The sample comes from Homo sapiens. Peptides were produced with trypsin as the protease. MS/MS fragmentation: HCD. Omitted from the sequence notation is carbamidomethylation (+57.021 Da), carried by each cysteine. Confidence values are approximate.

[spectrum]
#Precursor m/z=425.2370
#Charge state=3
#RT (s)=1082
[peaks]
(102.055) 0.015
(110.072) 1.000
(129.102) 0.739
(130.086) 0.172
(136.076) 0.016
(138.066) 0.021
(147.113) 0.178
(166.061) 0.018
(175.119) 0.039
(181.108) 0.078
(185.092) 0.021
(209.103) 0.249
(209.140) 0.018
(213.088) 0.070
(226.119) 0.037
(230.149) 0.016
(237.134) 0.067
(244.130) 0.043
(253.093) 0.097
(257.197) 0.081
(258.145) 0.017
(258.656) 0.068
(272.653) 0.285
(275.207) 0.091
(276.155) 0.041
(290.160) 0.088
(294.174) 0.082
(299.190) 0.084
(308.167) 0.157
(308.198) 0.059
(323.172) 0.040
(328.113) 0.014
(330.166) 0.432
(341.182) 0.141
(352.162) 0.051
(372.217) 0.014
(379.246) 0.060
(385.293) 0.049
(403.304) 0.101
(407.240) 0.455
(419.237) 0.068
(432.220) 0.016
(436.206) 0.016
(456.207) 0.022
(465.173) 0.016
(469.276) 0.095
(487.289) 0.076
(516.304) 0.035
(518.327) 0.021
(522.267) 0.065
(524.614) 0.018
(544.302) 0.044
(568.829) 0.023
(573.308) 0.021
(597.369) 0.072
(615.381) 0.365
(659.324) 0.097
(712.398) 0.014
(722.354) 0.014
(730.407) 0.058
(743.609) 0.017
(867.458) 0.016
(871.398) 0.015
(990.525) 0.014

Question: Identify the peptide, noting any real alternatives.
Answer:
1) HAVVHDPDKKK 99%

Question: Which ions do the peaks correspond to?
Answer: y1 = 147.113; y2 = 275.207; y3 = 403.304; y4 = 518.327; y5 = 615.381; y5(2+) = 308.198; y6 = 730.407; y7 = 867.458; y10(2+) = 568.829; b2 = 209.103; b3 = 308.167; b4 = 407.240; b5 = 544.302; b5(2+) = 272.653; b6 = 659.324; b6(2+) = 330.166; b8 = 871.398; b8(2+) = 436.206; y1-H2O = 129.102; y1-NH3 = 130.086; y2-H2O = 257.197; y3-H2O = 385.293; y5-H2O = 597.369; y5-H2O(2+) = 299.190; y6-H2O = 712.398; b3-H2O = 290.160; a2 = 181.108; a4 = 379.246; a5 = 516.304; prec-H2O(3+) = 419.237; int DP-CO = 185.092; int VH-CO = 209.140; int DP = 213.088; int VH = 237.134; int DK = 244.130; int HD = 253.093; int DPD = 328.113; int PDK = 341.182; int VHD = 352.162; int DPDK = 456.207; int HDPD = 465.173; int PDKK = 469.276; imm H = 110.072

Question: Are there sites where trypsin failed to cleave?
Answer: 2, on the C-terminal side of K9 and K10.

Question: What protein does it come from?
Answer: Transcription factor IIIA (GTF3A, Q92664), residues 297 to 307.

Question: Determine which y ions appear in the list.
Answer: y1, y2, y3, y4, y5, y6, y7 and y10.